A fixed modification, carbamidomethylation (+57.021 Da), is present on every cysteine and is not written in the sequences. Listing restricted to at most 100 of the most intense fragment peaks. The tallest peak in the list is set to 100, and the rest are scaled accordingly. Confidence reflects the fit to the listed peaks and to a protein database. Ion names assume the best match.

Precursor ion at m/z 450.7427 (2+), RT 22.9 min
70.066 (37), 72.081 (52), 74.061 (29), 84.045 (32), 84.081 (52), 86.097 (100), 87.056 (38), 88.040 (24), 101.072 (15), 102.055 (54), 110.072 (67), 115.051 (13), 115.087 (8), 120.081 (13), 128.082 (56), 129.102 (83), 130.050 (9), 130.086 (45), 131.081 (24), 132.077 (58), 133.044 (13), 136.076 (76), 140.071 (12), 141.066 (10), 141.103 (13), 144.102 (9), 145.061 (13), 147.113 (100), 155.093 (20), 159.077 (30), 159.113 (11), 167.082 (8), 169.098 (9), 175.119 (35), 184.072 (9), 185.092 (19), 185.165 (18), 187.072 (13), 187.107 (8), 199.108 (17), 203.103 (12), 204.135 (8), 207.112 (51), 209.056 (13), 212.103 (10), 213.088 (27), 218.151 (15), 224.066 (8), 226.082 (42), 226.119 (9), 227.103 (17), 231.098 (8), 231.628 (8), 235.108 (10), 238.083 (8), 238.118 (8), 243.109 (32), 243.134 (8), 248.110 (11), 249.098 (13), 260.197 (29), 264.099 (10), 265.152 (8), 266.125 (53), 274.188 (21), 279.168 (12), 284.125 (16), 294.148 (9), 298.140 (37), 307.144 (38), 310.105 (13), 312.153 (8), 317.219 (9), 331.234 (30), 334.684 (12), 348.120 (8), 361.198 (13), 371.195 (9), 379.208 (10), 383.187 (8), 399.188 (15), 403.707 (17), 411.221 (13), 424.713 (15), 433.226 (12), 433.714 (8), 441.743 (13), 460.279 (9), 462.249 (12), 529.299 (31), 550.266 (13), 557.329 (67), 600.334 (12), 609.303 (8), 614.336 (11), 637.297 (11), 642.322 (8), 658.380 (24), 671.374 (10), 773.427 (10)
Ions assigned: 147.11 (y1); 260.20 (y2); 331.23 (y3); 460.28 (y4); 557.33 (y5); 279.17 (y5++); 658.38 (y6); 243.11 (b2); 129.10 (y1-H2O); 130.09 (y1-NH3); 226.08 (b2-NH3); 87.06 (a1); 441.74 (prec-H2O++); 298.14 (PEA internal); 399.19 (TPEA internal); 70.07 (imm. P); 74.06 (imm. T); 84.05 (imm. E-H2O); 84.08 (imm. K-NH3); 86.10 (imm. L/I); 101.07 (imm. Q); 102.06 (imm. E)
Possible identities:
  NQTPEALK 0.99
Elemental formula: C38H65N11O14; Error: -0.4 ppm; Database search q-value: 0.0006; Residues the ladder does not order: N1-Q2

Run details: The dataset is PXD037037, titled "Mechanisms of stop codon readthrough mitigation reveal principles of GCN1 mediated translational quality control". The study covers Caenorhabditis elegans and Homo sapiens. Digestion of the proteins employed trypsin. How were the spectra acquired? On Q Exactive HF, using HCD.